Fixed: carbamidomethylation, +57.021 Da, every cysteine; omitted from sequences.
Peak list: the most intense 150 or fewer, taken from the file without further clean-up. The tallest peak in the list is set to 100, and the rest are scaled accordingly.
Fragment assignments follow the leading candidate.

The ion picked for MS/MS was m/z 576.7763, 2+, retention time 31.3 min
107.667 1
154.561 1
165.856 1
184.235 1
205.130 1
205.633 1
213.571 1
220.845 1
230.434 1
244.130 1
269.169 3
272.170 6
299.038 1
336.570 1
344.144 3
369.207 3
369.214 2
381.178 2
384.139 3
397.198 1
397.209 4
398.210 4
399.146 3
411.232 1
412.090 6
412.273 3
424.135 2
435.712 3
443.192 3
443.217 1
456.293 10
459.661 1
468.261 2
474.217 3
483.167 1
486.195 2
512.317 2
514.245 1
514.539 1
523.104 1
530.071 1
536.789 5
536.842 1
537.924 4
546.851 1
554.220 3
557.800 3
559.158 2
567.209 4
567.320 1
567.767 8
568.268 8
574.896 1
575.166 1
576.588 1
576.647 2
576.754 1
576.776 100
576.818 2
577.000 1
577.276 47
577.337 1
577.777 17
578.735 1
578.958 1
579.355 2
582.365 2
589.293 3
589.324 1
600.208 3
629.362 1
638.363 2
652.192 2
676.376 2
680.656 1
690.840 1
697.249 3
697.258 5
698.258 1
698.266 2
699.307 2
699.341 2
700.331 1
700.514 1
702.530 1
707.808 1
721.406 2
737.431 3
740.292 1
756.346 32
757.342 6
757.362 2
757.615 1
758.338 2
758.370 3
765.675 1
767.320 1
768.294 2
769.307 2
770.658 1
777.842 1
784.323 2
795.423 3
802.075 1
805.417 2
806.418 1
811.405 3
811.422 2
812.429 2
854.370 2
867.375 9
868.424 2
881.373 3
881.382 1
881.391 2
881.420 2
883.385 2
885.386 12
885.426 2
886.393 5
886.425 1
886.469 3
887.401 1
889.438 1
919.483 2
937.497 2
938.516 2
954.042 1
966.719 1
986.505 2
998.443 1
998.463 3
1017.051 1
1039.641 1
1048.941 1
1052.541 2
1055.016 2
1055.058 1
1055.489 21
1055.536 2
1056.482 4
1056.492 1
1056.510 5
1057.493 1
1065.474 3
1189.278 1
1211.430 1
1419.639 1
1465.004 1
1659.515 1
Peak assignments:
| m/z | ion |
|---|---|
| 272.170 | y2 +PR |
| 456.293 | y4 +AL |
| 756.346 | y6 +GY[Phospho] |
| 885.386 | y7 +E |
| 443.192 | y7++ |
| 998.463 | y8 +L |
| 1055.489 | y9 +G |
| 397.209 | b4 |
| 697.258 | b6 +GY[Phospho] |
| 768.294 | b7 +A |
| 881.382 | b8 +L |
| 867.375 | y7-H2O |
| 369.214 | a4 |
| 567.767 | p-H2O++ |
| 576.776 | p++ |
| 568.268 | p-H2O++ 13C |
| 577.276 | p++ 13C |
| 577.777 | p++ 13C2 |
| 698.258 | b6 13C |
| 698.266 | b6 13C |
| 886.393 | y7 13C |
| 887.401 | y7 13C2 |
| 1056.492 | y9 13C |
| 1057.493 | y9 13C2 |
Ranked matches: {"PGLEGY[Phospho]ALPR": "almost certain"}
Modifications: phosphorylation on Y6
Calculated mass: 1151.5376 Da
Precursor error: +0.4 ppm
Matched intensity: 59%
Backbone bonds with an ion: 7 of 9
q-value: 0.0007
Protein: DNA replication licensing factor MCM5 (MCM5, P33992)
Location: 186-195
Residues whose order the peaks leave open: G5-Y6, P9-R10

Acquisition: Organism: Homo sapiens. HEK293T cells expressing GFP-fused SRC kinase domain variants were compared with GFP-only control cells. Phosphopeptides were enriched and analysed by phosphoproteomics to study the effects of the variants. Sample conditions: strain: HEK293T; material: cell lysate; extract: TiO2 phosphopeptide enrichment. The enzyme used for digestion was trypsin.